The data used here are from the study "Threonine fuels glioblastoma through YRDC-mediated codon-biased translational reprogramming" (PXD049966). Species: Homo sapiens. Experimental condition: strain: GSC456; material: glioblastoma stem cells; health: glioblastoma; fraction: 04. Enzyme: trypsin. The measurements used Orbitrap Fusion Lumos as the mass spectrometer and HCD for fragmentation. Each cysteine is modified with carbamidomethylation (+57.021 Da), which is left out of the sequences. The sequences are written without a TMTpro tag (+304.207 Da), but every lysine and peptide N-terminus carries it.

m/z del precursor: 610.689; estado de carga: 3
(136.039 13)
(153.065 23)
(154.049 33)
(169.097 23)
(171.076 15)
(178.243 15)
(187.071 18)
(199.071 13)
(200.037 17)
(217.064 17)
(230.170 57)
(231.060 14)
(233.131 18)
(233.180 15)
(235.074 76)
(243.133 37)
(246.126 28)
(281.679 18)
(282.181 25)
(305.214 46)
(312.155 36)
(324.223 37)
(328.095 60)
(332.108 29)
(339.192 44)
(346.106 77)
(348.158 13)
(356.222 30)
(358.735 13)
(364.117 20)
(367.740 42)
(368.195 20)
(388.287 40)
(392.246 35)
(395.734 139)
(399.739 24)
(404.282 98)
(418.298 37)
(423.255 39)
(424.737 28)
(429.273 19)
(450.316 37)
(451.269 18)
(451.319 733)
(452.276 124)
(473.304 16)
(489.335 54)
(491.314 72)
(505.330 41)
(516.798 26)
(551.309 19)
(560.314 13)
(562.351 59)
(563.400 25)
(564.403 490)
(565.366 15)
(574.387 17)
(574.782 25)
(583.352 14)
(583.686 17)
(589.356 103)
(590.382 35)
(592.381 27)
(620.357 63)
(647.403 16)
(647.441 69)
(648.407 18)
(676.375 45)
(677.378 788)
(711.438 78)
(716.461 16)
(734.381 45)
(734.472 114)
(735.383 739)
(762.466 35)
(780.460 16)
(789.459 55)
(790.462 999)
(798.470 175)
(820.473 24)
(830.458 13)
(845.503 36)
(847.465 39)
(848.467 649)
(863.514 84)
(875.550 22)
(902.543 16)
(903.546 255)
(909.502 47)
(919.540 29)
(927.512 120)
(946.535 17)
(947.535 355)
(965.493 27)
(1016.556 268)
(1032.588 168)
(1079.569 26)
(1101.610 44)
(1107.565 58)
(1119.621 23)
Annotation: b5 (790.46); b4 (677.38); y1 (451.32); y2 (564.40); b6 (903.55); y4 (798.47); b7 (1032.59); y5 (927.51); y4-CH4SO (734.47); prec-CH4SO 3+ (589.36); y5-CH4SO (863.51); y3 (711.44); internal ESM(+15.99)-H2O (346.11); internal SM(+15.99) (235.07); b2 (491.31); y3-CH4SO (647.44); b3 (562.35); y5-H2O (909.50); intact tag (305.21); b8-H2O (1101.61); y4-CH4SO 2+ (367.74); y3-CH4SO 2+ (324.22); internal IE (243.13); b1 (392.25); a5 (762.47); y3 2+ (356.22); y4 2+ (399.74); b8 (1119.62); a6 (875.55); internal ESM(+15.99) (364.12); internal AD (187.07); internal SM(+15.99)-H2O (217.06); b2-H2O (473.30); y4-H2O (780.46); internal SM(+15.99)L (348.16)
Interpretation: SVADLIESM(+15.99)LK - very strong
Mods: oxidation on M9 | Monoisotopic mass: 1829.0465 Da | Intensity explained: 56% | Protein: L-lactate dehydrogenase B chain (LDHB, P07195) | Location: 256-266 | Precursor neutral mass: 1829.045 Da | Specificity: one end was not made by the enzyme